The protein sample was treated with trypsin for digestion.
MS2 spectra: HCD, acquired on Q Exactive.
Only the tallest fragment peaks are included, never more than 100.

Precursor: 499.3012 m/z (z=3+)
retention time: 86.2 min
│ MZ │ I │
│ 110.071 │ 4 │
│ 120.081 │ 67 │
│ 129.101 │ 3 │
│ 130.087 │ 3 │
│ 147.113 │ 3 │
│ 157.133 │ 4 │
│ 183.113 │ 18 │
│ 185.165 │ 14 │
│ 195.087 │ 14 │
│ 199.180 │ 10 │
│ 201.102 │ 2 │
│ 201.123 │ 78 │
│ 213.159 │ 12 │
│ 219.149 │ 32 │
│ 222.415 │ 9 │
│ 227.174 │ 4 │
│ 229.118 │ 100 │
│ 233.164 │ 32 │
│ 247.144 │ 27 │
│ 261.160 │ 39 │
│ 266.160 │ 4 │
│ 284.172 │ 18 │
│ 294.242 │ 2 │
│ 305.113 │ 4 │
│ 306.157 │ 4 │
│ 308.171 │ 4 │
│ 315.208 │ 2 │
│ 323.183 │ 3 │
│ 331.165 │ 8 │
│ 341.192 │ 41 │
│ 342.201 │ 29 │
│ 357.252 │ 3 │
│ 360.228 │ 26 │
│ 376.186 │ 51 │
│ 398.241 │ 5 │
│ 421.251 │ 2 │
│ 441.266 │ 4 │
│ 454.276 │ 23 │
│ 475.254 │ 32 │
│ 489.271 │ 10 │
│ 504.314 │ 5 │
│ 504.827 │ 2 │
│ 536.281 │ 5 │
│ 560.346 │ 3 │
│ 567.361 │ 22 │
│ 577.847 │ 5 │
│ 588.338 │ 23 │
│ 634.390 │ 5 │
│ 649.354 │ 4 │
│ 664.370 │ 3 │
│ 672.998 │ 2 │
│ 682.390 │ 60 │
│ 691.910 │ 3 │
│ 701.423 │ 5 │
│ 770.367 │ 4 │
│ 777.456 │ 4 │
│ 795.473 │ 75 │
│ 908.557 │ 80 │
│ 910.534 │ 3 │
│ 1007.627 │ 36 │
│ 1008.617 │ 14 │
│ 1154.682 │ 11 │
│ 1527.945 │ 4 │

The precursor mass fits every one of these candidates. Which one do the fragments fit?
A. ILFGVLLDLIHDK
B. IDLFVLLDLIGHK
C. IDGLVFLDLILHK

Option B.

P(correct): 99%
Interpreted peaks:
b2+	229.118
y8+	908.557
a2+	201.123
y7+	795.473
immonium F	120.081
y6+	682.390
int(DLF)	376.186
y3+	341.192
int(LF)	261.160
y9+	1007.627
int(FV-CO)	219.149
int(DLFV)	475.254
int(LF-CO)	233.164
b3+	342.201
int(FV)	247.144
int(LFV)	360.228
b5+	588.338
y4+	454.276
y5+	567.361
y2+	284.172
int(VL-CO)	185.165
int(GH)	195.087
int(VL)	213.159
y10+	1154.682
int(LL-CO)	199.180
b4+	489.271
y10++	577.847
y11++	634.390
y7++	398.241
y9++	504.314
b6+	701.423
int(LL)	227.174
int(IGH)	308.171
immonium H	110.071
y2-H2O+	266.160
y7-H2O+	777.456
y12++	691.910
y1-NH3+	130.087
a5+	560.346
y6-H2O+	664.370
y1+	147.113
y3-H2O+	323.183
y1-H2O+	129.101